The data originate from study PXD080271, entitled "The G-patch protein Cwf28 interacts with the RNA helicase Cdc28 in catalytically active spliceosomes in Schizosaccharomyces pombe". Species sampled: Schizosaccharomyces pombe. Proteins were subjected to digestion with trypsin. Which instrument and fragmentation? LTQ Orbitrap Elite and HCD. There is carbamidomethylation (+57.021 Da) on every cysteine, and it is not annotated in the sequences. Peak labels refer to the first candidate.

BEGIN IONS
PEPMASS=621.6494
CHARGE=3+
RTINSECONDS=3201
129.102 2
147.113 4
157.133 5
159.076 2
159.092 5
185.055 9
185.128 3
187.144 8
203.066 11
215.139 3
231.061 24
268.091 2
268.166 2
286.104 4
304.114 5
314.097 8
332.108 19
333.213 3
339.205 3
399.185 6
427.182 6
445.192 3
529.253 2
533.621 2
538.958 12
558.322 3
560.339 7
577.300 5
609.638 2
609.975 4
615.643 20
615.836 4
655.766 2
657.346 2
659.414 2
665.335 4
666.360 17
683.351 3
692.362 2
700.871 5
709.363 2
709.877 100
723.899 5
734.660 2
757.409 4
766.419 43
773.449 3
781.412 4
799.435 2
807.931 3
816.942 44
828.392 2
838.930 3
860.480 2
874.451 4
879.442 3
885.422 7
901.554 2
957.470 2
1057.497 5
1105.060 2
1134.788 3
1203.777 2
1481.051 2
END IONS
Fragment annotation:
147.113	y_1 +K
333.213	y_3 +SV
560.339	y_5 +LN
659.414	y_6 +V
773.449	y_7 +N
901.554	y_8 +K
558.322	y_10++ +VD
615.836	y_11++ +D
666.360	y_12++ +T
709.877	y_13++ +S
766.419	y_14++ +L
816.942	y_15++ +T
874.451	y_16++ +D
231.061	b_2 +DD
332.108	b_3 +T
445.192	b_4 +L
129.102	y_1-H2O
700.871	y_13-H2O++
757.409	y_14-H2O++
807.931	y_15-H2O++
314.097	b_3-H2O
427.182	b_4-H2O
203.066	a_2
304.114	a_3
615.643	precursor-H2O+++
187.144	internal TL-CO
215.139	internal TL
Suggested sequence: DDTLSTDVDKNVLNSVK
How sure: near certain
Close rivals: nothing close
Calculated mass: 1861.9269 Da
Mass error: -0.3 ppm
Backbone bonds with an ion: 13 of 16
Source protein: Pre-mRNA-splicing factor cwf10 (cwf10, O94316)
Protein positions: 761-777
Observed mass: 1861.926 Da
Order not fixed by the main ion series: V8-D9, L13-N14, S15-V16